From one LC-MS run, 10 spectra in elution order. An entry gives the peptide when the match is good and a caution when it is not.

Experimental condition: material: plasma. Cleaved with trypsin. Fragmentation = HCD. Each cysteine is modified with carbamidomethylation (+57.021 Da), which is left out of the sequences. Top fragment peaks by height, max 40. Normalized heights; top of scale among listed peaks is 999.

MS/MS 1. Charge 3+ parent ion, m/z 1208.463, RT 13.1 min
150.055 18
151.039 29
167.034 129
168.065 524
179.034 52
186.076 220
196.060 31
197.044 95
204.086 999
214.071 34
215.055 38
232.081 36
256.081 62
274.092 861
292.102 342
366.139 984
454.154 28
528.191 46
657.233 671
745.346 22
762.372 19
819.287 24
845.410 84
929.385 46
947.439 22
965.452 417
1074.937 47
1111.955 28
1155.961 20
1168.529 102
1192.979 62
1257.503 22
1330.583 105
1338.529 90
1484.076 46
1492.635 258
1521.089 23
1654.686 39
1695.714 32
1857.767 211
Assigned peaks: none
Top hit: unknown

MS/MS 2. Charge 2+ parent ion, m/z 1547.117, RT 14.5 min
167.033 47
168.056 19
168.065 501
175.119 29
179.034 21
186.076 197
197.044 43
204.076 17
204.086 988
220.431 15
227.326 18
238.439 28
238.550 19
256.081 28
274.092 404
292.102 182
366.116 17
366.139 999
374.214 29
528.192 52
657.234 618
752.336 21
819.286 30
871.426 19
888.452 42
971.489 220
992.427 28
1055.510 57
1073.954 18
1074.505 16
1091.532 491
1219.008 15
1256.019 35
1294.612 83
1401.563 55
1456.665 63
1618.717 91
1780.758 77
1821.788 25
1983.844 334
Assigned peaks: 366.139: HexHexNAc oxonium; 204.086: HexNAc oxonium; 657.234: HexHexNAcNeuAc oxonium; 168.065: HexNAc-2H2O oxonium; 1091.532: Y1; 274.092: NeuAc-H2O oxonium; 186.076: HexNAc-H2O oxonium; 292.102: NeuAc oxonium; 1618.717: Y4; 1294.612: Y2; 1780.758: Y5; 1456.665: Y3; 528.192: Hex2HexNAc oxonium; 888.452: Y0; 374.214: y3; 175.119: y1
Top hit: N(HexNAc4Hex5NeuAc2)VTAEQAR, probability 90%

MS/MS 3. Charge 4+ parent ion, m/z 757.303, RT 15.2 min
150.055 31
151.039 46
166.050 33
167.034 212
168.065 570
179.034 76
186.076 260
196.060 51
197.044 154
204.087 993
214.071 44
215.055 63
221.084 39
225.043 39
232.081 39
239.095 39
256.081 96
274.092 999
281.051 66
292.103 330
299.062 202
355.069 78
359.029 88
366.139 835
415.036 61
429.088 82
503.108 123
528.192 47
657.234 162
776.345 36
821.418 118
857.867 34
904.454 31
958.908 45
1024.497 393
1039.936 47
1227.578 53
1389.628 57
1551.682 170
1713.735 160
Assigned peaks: none
Top hit: unassigned

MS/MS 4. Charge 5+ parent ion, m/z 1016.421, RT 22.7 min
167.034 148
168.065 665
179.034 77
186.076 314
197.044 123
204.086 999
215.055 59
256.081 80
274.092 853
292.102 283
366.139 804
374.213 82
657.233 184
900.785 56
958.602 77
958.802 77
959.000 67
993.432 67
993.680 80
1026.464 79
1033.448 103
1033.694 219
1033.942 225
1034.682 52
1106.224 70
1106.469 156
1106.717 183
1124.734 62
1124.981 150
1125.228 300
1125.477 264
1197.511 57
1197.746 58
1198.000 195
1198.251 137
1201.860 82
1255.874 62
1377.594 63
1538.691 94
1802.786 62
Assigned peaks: none
Top hit: no reliable match

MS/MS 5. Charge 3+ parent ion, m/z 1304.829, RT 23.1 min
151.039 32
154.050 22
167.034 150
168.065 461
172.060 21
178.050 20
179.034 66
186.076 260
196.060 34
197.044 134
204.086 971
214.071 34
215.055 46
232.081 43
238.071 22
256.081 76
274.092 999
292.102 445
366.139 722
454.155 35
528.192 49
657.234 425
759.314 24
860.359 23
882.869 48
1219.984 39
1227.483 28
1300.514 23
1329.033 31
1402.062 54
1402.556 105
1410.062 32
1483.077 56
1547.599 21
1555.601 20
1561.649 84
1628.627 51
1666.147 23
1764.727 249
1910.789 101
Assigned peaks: 274.092: NeuAc-H2O oxonium; 204.086: HexNAc oxonium; 366.139: HexHexNAc oxonium; 168.065: HexNAc-2H2O oxonium; 292.102: NeuAc oxonium; 657.234: HexHexNAcNeuAc oxonium; 186.076: HexNAc-H2O oxonium; 1764.727: Y1; 1910.789: Y1+Fuc; 1561.649: Y0; 528.192: Hex2HexNAc oxonium; 882.869: Y1++; 1227.483: b10; 759.314: y6; 860.359: y7
Top hit: ISEEN(HexNAc4Hex5Fuc1NeuAc2)ETTCYMGK, probability 90%

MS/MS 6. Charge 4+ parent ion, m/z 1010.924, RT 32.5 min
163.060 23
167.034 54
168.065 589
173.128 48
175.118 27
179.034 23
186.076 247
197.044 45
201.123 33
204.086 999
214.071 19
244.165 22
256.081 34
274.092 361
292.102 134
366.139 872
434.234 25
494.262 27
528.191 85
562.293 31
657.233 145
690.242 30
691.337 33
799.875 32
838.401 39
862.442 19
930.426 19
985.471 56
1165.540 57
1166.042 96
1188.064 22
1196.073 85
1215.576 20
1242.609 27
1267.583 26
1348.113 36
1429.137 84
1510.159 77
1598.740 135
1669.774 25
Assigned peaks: 204.086: HexNAc oxonium; 366.139: HexHexNAc oxonium; 168.065: HexNAc-2H2O oxonium; 274.092: NeuAc-H2O oxonium; 186.076: HexNAc-H2O oxonium; 657.233: HexHexNAcNeuAc oxonium; 1598.740: y15; 292.102: NeuAc oxonium; 1166.042: Y1++ isotope; 528.191: Hex2HexNAc oxonium; 1429.137: Y4++; 1510.159: Y5++; 1165.540: Y1++; 985.471: y8; 838.401: y7; 1348.113: Y3++; 691.337: y6; 799.875: y15++; 562.293: y5; 1242.609: y11; 175.118: y1; 434.234: y4; 1669.774: y16
Top hit: EN(HexNAc4Hex5NeuAc1)LTAPGSDSAVFFEQGTTR, probability 90%

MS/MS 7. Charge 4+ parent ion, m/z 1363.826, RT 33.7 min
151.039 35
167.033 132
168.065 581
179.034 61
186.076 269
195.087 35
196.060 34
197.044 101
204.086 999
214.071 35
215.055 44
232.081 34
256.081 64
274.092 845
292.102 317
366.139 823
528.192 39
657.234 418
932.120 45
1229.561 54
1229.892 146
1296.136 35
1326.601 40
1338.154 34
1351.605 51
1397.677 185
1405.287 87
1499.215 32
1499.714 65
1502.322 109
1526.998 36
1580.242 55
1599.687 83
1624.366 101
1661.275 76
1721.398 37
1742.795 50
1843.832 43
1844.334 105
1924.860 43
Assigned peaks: none
Top hit: unassigned

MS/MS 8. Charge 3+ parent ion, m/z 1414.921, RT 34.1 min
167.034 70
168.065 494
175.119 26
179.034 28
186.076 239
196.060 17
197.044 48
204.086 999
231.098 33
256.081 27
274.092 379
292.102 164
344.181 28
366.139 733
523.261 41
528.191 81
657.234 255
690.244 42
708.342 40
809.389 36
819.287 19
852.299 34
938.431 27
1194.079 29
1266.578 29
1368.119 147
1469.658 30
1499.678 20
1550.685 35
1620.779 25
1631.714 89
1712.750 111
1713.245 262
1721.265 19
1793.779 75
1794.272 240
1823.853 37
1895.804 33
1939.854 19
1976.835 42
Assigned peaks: 204.086: HexNAc oxonium; 366.139: HexHexNAc oxonium; 168.065: HexNAc-2H2O oxonium; 274.092: NeuAc-H2O oxonium; 657.234: HexHexNAcNeuAc oxonium; 186.076: HexNAc-H2O oxonium; 292.102: NeuAc oxonium; 1368.119: Y1++; 1631.714: Y4++; 528.191: Hex2HexNAc oxonium; 523.261: y4; 708.342: y6; 809.389: y7; 1550.685: Y3++; 231.098: b2; 1469.658: Y2++; 1266.578: Y0++; 344.181: b3; 938.431: y8; 175.119: y1; 1620.779: y15
Top hit: TELFSSSCPGGIMLN(HexNAc3Hex5NeuAc1)ETGQGYQR, probability 90%

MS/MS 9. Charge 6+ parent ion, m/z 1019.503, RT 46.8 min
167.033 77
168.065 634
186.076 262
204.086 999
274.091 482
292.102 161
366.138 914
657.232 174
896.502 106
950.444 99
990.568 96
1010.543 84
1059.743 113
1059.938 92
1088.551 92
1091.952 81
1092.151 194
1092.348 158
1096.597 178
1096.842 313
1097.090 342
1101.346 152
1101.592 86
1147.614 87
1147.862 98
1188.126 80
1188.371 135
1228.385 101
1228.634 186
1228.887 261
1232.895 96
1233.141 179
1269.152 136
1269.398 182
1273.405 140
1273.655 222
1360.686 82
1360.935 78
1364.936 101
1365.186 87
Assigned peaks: none
Top hit: unassigned

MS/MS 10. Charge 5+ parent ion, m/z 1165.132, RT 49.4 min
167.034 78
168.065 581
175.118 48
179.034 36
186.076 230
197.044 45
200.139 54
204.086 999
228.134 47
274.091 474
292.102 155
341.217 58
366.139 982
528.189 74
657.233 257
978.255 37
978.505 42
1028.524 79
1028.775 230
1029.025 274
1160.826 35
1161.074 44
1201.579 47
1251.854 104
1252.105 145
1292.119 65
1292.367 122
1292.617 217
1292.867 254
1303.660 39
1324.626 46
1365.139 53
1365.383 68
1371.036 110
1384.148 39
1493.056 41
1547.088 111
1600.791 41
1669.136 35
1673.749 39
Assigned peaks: none
Top hit: no reliable match